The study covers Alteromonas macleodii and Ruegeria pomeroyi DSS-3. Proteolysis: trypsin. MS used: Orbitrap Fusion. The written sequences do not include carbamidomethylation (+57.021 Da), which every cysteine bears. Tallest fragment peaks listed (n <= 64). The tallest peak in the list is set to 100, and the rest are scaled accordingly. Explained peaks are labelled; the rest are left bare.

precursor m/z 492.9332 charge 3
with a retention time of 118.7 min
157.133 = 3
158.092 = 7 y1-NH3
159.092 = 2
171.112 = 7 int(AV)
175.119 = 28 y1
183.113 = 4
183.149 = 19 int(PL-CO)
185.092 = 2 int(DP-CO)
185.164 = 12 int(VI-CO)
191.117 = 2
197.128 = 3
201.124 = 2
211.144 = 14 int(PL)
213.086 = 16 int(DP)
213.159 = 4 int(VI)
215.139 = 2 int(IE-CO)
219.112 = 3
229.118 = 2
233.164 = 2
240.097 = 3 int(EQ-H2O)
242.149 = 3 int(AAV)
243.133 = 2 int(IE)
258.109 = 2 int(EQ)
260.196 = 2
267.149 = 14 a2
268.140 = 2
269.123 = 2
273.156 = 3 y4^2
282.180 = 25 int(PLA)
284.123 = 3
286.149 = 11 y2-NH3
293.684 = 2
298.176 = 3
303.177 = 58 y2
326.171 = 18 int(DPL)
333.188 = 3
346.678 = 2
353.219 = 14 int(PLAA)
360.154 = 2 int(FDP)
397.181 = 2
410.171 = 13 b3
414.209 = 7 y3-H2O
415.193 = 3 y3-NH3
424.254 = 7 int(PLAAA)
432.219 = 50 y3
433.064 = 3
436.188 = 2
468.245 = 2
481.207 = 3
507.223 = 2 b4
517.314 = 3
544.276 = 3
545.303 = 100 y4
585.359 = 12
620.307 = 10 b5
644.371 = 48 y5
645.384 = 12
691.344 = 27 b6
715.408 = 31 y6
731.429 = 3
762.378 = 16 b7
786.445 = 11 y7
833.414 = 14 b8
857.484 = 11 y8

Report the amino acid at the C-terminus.
Residue: arginine (R).

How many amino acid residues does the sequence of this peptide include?
It has 13 residues.

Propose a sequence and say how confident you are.
FFDPLAAAVIEQR
Probability: 99%